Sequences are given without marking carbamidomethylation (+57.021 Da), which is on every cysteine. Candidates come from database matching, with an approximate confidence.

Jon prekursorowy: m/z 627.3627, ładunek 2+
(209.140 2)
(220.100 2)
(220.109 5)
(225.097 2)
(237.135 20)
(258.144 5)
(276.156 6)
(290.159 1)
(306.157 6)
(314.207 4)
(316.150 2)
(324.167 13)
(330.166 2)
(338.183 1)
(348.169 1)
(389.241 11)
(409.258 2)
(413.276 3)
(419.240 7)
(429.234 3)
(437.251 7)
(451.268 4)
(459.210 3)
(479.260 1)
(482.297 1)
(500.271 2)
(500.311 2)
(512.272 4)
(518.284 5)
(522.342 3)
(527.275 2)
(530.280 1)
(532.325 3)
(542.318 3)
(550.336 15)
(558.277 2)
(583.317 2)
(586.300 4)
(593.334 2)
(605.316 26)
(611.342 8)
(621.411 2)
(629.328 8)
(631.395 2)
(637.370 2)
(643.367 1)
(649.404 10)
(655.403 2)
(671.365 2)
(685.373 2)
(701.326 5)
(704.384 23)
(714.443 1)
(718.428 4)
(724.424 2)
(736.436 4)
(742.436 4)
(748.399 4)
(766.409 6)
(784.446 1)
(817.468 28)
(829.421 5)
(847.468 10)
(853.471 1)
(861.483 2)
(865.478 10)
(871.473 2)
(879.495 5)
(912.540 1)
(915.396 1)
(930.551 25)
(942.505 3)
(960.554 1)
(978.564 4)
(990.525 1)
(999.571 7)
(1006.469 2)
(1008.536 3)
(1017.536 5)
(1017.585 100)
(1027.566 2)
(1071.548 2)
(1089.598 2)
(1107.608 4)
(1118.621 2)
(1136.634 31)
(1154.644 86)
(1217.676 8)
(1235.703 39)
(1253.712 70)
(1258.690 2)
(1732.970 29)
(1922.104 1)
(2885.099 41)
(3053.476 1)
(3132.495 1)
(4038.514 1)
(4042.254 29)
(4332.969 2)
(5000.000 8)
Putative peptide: VHSLLVSELEK
Estimated confidence: very high
Chemical formula: C56H96N14O18; Precursor mass error: +6.5 ppm; Matched intensity: 68%; Cleavages seen: 10 of 10
Peak identities: 1017.59 -> y9, 1154.64 -> y10, 1253.71 -> precursor, 1136.63 -> y10-H2O, 817.47 -> y7, 605.32 -> y5, 930.55 -> y8, 704.38 -> y6, 237.14 -> b2, 550.34 -> b5, 324.17 -> b3, 389.24 -> y3, 847.47 -> b8-H2O, 649.40 -> b6, 865.48 -> b8, 999.57 -> y9-H2O, 437.25 -> b4, 419.24 -> b4-H2O, 276.16 -> y2, 306.16 -> b3-H2O, 518.28 -> y4, 258.14 -> y2-H2O, 314.21 -> int. SLL, 978.56 -> b9, 451.27 -> int. HSLL, 736.44 -> b7, 1107.61 -> b10, 718.43 -> b7-H2O, 413.28 -> int. SLLV, 522.34 -> a5, 429.23 -> int. LVSE, 532.33 -> b5-H2O, 459.21 -> int. SELE, 631.40 -> b6-H2O, 1089.60 -> b10-H2O, 409.26 -> a4, 225.10 -> int. HS, 316.15 -> int. VSE, 209.14 -> a2, 500.27 -> y4-H2O, 621.41 -> a6, 330.17 -> int. SEL, 960.55 -> b9-H2O, 912.54 -> y8-H2O, 338.18 -> int. HSL

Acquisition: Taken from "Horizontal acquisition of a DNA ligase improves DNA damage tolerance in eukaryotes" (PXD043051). The sample originates from Adineta vaga. Recorded for this sample: material: whole animal soluble protein extract. Protease: trypsin. Note that the instrument was timsTOF Pro.